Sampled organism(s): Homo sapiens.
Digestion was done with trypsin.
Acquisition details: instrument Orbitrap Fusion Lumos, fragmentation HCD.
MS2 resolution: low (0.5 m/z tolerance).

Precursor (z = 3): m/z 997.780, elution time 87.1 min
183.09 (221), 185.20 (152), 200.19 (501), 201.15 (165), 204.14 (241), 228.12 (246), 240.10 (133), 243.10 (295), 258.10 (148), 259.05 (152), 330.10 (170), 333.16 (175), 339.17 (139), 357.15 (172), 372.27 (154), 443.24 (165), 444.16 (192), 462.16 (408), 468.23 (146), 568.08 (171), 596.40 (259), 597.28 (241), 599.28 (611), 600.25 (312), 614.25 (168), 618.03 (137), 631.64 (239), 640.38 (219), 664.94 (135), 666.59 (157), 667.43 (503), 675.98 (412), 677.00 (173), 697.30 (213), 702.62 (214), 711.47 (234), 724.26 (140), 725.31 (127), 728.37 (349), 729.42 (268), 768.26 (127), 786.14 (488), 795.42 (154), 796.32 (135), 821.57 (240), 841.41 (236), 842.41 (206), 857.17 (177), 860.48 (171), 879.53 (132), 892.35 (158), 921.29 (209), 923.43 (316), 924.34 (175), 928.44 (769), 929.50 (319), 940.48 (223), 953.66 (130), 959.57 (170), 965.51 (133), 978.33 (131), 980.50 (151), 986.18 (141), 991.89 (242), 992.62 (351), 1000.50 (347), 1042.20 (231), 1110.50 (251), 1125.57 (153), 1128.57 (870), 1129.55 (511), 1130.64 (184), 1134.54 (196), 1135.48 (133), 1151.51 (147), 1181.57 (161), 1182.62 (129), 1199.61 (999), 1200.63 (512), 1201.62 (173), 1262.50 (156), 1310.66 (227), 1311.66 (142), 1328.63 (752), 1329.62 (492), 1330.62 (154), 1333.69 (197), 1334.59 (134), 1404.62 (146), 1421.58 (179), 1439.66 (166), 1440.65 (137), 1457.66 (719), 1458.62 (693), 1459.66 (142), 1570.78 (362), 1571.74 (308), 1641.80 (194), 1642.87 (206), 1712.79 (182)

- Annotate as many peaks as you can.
  * 204.14 = y_2 +GK
* 333.16 = y_3 +E
* 462.16 = y_4 +E
* 599.28 = y_5 +H
* 728.37 = y_6 +E
* 841.41 = y_7 +L
* 928.44 = y_8 +S
* 1128.57 = y_10 +EA
* 1199.61 = y_11 +A
* 1328.63 = y_12 +E
* 664.94 = y_12^2
* 1457.66 = y_13 +E
* 1570.78 = y_14 +L
* 786.14 = y_14^2
* 1641.80 = y_15 +A
* 821.57 = y_15^2
* 1712.79 = y_16 +A
* 857.17 = y_16^2
* 921.29 = y_17^2 +Q
* 1042.20 = y_19^2 +EL
* 1125.57 = y_20^2 +S(+79.97)
* 228.12 = b_2 +QV
* 357.15 = b_3 +E
* 614.25 = b_5 +QE
* 1151.51 = b_9
* 640.38 = b_10^2 +Q
* 675.98 = b_11^2 +A
* 1421.58 = b_12 +A
* 711.47 = b_12^2
* 1110.50 = y_10-H2O
* 1310.66 = y_12-H2O
* 1439.66 = y_13-H2O
* 339.17 = b_3-H2O
* 468.23 = b_4-NH3
* 596.40 = b_5-H2O
* 892.35 = b_7-NH3
* 940.48 = b_8-H3PO4
* 1134.54 = b_9-NH3
* 1404.62 = b_12-NH3
* 923.43 = b_16-H2O^2
* 200.19 = a_2
* 1181.57 = b_10-H3PO4 or y_11-H2O
* 1333.69 = y_24-H3PO4^2 or b_11-NH3
* 965.51 = p-H3PO4^3
* 991.89 = p-H2O^3
* 600.25 = y_5 iso1
* 929.50 = y_8 iso1
* 1129.55 = y_10 iso1
* 1135.48 = b_9-NH3 iso1
* 1200.63 = y_11 iso1
* 1311.66 = y_12-H2O iso1
* 1329.62 = y_12 iso1
* 1440.65 = y_13-H2O iso1
* 1458.62 = y_13 iso1
* 1571.74 = y_14 iso1
* 1642.87 = y_15 iso1

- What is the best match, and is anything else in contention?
  QVEQEKS(+79.97)ELQAALEEAEASLEHEEGK - probable

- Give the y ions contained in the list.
  y2, y3, y4, y5, y6, y7, y8, y10, y11, y12, y13, y14, y15, y16, y17, y19 and y20.

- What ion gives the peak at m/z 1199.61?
  m/z 1199.61: y_11, the last 11 residues (AEASLEHEEGK), charge 1+.

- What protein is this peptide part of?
  Myosin-1 (MYH1, P12882), residues 1536 to 1561.